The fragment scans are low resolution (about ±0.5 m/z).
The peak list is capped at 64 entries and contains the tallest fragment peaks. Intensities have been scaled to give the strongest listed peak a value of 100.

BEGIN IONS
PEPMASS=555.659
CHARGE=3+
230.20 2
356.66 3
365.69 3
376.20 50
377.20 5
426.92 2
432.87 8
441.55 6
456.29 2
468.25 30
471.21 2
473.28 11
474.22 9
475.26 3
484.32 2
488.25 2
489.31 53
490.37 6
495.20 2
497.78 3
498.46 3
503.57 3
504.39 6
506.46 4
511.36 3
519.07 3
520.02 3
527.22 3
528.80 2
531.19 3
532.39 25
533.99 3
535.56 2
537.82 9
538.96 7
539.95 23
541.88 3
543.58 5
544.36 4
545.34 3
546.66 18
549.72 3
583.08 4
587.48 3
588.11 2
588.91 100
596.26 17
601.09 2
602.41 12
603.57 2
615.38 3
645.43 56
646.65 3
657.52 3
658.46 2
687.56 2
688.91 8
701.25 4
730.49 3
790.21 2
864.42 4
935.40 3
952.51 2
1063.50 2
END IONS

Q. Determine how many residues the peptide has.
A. A total of 9 residues.

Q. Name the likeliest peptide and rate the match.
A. [+229.1629]-K[+114.0429]DVDFDLIK[+229.1629]
Certainty: secure, 99%

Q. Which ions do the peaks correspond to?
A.
ion	m/z
y1	376.20
y1 13C	377.20
y5++	432.87
y2	489.31
b6++	532.39
y7++	539.95
b7++	588.91
y3	602.41
y3 13C	603.57
b8++	645.43
y5	864.42
b6	1063.50